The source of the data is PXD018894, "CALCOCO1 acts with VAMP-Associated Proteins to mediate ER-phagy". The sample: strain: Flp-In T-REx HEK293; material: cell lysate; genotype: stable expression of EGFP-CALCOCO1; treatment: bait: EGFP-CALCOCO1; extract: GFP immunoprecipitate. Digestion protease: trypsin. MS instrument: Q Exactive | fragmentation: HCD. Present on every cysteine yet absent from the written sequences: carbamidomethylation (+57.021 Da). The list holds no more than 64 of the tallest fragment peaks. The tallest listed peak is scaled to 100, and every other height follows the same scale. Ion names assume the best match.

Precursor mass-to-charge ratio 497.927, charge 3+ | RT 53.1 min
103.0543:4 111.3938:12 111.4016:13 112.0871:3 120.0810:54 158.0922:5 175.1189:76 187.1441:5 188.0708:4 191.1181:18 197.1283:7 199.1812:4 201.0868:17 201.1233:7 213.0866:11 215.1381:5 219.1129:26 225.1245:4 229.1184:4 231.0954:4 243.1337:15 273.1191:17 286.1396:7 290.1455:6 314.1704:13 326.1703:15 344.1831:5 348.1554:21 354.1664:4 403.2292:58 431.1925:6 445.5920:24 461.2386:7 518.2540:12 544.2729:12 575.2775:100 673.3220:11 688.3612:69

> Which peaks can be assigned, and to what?
175.1189 (y1) | 290.1455 (y2) | 403.2292 (y3) | 518.2540 (y4) | 575.2775 (y5) | 688.3612 (y6) | 219.1129 (b2) | 348.1554 (b3) | 461.2386 (b4) | 158.0922 (y1-NH3) | 273.1191 (y2-NH3) | 673.3220 (b6-H2O) | 191.1181 (a2) | 187.1441 (internal TI-CO) | 197.1283 (internal TI-H2O) | 201.0868 (internal AE) | 201.1233 (internal DI-CO) | 213.0866 (internal ET-H2O) | 215.1381 (internal TI) | 225.1245 (internal EL-H2O) | 229.1184 (internal DI) | 231.0954 (internal ET) | 243.1337 (internal EL) | 286.1396 (internal LGD) | 314.1704 (internal AEL) | 326.1703 (internal LET-H2O) | 344.1831 (internal LET) | 112.0871 (imm. R-NH3) | 120.0810 (imm. F)

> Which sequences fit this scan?
1) FAELETILGDIDR, probability 0.99

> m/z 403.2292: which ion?
Peak at m/z 403.2292, assigned y3: the last 3 residues (IDR), charge 1+.

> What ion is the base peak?
The peak at m/z 575.2775 belongs to y5, i.e. the last 5 residues (GDIDR), charge 1+.

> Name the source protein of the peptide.
Crooked neck-like protein 1 (CRNKL1, Q9BZJ0), residues 646 to 658.